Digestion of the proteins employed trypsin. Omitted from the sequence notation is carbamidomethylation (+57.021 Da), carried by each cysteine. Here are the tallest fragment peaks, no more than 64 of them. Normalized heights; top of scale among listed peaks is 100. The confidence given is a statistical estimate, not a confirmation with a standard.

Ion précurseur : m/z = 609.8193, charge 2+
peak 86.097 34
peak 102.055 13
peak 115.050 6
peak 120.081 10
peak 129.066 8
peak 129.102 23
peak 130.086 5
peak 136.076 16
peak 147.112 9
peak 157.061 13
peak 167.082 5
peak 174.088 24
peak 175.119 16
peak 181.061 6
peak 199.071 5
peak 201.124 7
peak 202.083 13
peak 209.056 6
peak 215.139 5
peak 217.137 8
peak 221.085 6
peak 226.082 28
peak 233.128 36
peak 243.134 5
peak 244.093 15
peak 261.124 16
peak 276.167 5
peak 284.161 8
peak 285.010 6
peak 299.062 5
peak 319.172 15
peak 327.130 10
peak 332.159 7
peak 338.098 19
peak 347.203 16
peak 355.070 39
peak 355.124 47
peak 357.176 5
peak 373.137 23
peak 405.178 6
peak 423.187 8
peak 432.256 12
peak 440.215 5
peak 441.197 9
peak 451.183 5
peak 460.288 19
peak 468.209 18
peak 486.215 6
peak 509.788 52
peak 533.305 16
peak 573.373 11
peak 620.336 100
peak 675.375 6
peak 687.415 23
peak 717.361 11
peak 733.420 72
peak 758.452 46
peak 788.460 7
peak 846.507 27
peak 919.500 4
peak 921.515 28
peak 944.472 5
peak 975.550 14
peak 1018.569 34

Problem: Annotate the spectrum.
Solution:
620.336 → y6
733.420 → y7
355.124 → b3-H2O
86.097 → L/I immonium
226.082 → b2-H2O
846.507 → y8
373.137 → b3
468.209 → b4-H2O
175.119 → y1
533.305 → y5
244.093 → b2
319.172 → y3
975.550 → y9
102.055 → a1
432.256 → y4
201.124 → int(IS)
486.215 → b4
357.176 → int(NEL)
215.139 → int(TL)
243.134 → int(EL)

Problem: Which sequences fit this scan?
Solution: ENELISTLGSR (99%)